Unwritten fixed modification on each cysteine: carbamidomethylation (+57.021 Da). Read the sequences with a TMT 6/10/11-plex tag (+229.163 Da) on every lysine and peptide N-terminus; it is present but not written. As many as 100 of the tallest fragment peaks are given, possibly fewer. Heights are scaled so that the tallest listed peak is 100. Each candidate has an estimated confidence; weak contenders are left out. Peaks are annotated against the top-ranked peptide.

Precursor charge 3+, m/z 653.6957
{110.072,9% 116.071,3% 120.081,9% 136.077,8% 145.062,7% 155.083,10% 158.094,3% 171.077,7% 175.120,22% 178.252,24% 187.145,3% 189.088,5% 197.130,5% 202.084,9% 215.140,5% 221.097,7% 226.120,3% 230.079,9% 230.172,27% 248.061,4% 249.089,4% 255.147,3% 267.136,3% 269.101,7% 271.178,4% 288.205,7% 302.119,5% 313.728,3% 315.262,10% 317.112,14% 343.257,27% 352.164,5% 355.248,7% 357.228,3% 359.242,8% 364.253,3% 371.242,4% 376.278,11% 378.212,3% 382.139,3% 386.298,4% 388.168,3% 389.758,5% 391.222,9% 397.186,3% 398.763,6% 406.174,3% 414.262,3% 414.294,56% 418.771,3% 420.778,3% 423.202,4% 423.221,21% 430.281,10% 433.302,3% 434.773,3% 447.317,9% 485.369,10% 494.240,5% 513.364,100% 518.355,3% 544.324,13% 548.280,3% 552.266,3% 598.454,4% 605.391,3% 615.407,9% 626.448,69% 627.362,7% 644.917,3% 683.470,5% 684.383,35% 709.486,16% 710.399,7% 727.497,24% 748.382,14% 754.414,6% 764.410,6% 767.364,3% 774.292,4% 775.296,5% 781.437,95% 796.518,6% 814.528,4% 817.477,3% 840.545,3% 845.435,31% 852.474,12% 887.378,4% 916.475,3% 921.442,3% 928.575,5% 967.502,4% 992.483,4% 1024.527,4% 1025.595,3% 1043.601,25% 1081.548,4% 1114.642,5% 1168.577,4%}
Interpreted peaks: 175.12 y1+ +R, 288.21 y2+ +I, 359.24 y3+ +A, 430.28 y4+ +A, 544.32 y5+ +N, 748.38 y7+ +GM[+15.9949], 845.44 y8+ +P, 423.22 y8++, 916.48 y9+ +A, 343.26 b1+ +I, 414.29 b2+ +A, 513.36 b3+ +V, 626.45 b4+ +L, 727.50 b5+ +T, 814.53 b6+ +S, 928.58 b8+ +GG, 1043.60 b9+ +D, 1114.64 b10+ +A, 158.09 y1-NH3+, 271.18 y2-NH3+, 627.36 y6-CH4SO+, 684.38 y7-CH4SO+, 781.44 y8-CH4SO+, 391.22 y8-CH4SO++, 852.47 y9-CH4SO+, 967.50 y10-CH4SO+, 1024.53 y11-CH4SO+, 1081.55 y12-CH4SO+, 1168.58 y13-CH4SO+, 709.49 b5-H2O+, 796.52 b6-H2O+, 1025.60 b9-H2O+, 315.26 a1+, 386.30 a2+, 485.37 a3+, 598.45 a4+, 145.06 int SG, 155.08 int PG, 171.08 int TS-H2O, 187.15 int LT-CO, 189.09 int TS, 197.13 int LT-H2O, 202.08 int SGG, 215.14 int LT, 226.12 int APG, 230.08 int GGD, 302.12 int PGM[+15.9949], 317.11 int SGGD, 230.17 cleaved tag
Top candidate: IAVLTSGGDAPGM[+15.9949]NAAIR (near certain)
Matched intensity: 76%
Bond coverage: 15 of 17
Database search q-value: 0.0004
Protein: ATP-dependent 6-phosphofructokinase (pfkA, B8FYU5)
Measured neutral mass: 1958.065 Da
Order not fixed by the main ion series: G12-M13

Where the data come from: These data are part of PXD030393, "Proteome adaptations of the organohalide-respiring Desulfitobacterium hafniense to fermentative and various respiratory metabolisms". The origin of the sample is Desulfitobacterium hafniense DCB-2. Sample conditions: strain: DCB-2; material: cells; extract: OFF-Gel peptide fraction; fraction: 04. Proteins were cut into peptides with trypsin. Instrument: Orbitrap Fusion Lumos (fragmentation by HCD).